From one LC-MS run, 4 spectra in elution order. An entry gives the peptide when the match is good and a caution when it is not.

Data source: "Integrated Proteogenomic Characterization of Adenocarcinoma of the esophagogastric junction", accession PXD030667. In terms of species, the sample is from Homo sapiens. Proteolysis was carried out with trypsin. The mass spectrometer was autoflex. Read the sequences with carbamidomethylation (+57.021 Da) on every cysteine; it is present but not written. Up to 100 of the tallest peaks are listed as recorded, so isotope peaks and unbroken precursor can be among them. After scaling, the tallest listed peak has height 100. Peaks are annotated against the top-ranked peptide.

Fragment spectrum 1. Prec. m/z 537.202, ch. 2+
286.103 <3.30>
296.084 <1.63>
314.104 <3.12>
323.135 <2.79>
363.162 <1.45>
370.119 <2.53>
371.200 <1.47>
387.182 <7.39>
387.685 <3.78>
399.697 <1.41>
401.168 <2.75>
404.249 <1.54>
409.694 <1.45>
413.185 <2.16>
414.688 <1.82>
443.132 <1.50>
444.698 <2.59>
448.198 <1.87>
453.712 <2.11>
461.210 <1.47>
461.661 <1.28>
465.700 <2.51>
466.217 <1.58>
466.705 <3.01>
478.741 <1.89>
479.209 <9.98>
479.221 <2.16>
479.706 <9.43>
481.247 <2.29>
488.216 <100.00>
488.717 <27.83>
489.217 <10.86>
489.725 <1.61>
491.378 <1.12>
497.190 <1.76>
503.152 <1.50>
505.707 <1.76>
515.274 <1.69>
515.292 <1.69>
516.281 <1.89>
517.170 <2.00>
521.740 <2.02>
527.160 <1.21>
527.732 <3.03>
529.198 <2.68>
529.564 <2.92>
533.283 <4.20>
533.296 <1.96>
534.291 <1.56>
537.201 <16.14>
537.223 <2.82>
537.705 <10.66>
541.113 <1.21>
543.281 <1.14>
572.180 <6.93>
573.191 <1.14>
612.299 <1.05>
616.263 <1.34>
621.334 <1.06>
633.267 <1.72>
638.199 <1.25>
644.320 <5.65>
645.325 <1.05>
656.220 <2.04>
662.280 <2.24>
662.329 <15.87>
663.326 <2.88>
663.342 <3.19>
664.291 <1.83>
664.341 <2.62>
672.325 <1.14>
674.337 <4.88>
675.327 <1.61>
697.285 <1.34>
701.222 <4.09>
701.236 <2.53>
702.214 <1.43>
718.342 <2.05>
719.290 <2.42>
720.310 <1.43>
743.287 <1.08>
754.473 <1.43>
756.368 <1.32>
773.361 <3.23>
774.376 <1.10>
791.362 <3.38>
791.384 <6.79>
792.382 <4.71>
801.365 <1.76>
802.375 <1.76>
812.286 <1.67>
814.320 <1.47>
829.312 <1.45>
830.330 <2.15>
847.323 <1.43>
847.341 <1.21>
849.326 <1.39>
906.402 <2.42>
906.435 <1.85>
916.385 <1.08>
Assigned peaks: none
Ranked matches: no peptide assigned

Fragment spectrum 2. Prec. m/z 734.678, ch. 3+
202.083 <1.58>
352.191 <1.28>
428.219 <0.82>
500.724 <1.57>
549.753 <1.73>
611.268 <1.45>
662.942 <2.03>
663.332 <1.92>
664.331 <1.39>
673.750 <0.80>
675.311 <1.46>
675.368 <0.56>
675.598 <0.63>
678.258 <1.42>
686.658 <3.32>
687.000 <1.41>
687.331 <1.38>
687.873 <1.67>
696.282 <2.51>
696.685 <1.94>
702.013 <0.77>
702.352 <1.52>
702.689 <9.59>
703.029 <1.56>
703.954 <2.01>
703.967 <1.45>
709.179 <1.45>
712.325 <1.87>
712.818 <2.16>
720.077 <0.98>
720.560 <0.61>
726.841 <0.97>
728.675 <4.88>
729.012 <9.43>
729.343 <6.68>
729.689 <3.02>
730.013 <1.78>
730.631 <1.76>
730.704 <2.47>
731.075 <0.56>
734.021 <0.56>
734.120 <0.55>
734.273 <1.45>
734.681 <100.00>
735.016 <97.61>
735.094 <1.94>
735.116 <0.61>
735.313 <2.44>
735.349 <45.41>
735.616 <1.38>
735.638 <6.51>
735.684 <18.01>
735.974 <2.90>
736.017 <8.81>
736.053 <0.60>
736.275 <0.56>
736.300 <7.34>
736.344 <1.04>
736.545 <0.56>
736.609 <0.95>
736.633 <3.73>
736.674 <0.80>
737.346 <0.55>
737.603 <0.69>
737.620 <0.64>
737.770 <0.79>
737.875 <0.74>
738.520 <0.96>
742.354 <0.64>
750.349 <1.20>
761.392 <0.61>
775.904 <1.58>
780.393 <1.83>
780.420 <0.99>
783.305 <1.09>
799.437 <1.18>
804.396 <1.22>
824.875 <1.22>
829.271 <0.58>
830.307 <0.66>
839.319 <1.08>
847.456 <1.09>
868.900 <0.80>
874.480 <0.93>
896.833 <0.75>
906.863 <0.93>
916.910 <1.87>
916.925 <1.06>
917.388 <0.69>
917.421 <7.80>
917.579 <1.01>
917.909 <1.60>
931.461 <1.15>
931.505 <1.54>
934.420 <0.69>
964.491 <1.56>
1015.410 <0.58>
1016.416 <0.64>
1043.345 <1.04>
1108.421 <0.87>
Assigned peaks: none
Ranked matches: not identified

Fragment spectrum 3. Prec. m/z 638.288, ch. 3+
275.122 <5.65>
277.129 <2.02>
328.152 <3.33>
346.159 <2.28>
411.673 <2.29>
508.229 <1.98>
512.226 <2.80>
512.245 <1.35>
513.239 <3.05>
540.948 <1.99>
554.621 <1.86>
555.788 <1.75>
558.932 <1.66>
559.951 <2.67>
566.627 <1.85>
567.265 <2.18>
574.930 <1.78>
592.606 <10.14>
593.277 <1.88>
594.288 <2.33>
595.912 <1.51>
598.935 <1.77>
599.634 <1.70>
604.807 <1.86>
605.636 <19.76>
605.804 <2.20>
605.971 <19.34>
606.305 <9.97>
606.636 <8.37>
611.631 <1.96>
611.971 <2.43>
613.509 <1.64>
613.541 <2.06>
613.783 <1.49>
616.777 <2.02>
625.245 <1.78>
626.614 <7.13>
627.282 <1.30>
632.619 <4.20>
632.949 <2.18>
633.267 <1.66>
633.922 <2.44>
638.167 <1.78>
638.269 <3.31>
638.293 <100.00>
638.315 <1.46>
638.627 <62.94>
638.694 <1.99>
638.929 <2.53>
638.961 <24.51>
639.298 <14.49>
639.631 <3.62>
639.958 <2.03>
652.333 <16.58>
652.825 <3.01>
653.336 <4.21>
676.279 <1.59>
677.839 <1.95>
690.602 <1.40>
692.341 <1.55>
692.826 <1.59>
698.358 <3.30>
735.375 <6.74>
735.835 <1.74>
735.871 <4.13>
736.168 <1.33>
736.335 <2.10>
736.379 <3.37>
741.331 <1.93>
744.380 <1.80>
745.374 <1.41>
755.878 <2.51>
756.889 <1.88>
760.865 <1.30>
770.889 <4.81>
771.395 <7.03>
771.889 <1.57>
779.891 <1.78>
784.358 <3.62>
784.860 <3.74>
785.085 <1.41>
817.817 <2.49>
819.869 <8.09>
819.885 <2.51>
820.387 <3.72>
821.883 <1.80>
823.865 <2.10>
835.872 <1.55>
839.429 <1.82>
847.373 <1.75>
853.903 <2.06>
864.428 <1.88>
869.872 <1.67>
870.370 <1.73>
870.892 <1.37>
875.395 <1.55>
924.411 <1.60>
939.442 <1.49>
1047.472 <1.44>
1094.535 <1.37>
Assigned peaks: b2 275.122; b3-H2O 328.152; b3 346.159; b5-H3PO4 512.245; y15^3+ 592.606; prec-H3PO4^3+ 605.636; prec-H3PO4^3+ isotope 605.971; prec-H3PO4^3+ 2nd isotope 606.305; prec-H3PO4^3+ 3rd isotope 606.636; prec-NH3^3+ 632.619; prec-NH3^3+ isotope 632.949; prec^3+ 638.293; prec^3+ isotope 638.627; prec^3+ 2nd isotope 638.961; prec^3+ 3rd isotope 639.298; y11^2+ 652.333; b13-H3PO4^2+ 692.341; y13-H3PO4^2+ 735.375; y12^2+ 735.835; y13-H3PO4^2+ isotope 735.871; y12^2+ isotope 736.335; y13-H3PO4^2+ 2nd isotope 736.379; b13^2+ 741.331; y14-H3PO4^2+ 770.889; y14-H3PO4^2+ isotope 771.395; y13^2+ 784.358; y13^2+ isotope 784.860; y14^2+ 819.885; y14^2+ isotope 820.387; y15-H3PO4^2+ 839.429; b15^2+ 869.872; b15^2+ isotope 870.370
Ranked matches:
1. HHAPS[Phospho]PPRPEHASWAR, probability 0.75

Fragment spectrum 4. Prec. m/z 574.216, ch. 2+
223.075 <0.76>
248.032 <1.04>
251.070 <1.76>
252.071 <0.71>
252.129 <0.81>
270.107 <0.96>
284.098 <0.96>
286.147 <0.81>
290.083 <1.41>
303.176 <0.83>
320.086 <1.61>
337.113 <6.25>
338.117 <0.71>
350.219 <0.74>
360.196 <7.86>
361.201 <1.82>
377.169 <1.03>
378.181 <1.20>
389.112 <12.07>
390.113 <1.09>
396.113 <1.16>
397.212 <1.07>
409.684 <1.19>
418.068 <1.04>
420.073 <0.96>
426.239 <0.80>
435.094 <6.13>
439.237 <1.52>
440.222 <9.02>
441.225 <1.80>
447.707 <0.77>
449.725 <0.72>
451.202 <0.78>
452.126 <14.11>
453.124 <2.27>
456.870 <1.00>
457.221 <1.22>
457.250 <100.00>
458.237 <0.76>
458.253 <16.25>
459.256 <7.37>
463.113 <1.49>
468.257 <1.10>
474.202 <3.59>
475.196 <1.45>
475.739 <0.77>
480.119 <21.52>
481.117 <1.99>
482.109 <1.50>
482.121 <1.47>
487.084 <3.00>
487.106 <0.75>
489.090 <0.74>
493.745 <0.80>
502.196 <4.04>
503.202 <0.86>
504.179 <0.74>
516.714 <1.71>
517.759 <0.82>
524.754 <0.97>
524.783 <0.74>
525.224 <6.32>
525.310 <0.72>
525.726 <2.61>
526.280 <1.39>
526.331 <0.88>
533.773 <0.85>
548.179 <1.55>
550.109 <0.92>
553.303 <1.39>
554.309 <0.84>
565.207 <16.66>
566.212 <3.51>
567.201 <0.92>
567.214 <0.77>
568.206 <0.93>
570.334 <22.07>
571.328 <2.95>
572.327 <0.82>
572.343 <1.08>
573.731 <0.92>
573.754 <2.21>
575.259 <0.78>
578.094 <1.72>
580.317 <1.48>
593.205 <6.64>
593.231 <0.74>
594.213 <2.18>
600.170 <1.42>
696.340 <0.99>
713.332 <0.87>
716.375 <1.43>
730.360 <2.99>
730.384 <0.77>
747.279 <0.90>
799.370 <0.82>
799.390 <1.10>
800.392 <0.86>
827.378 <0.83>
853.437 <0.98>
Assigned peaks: none
Ranked matches: not identified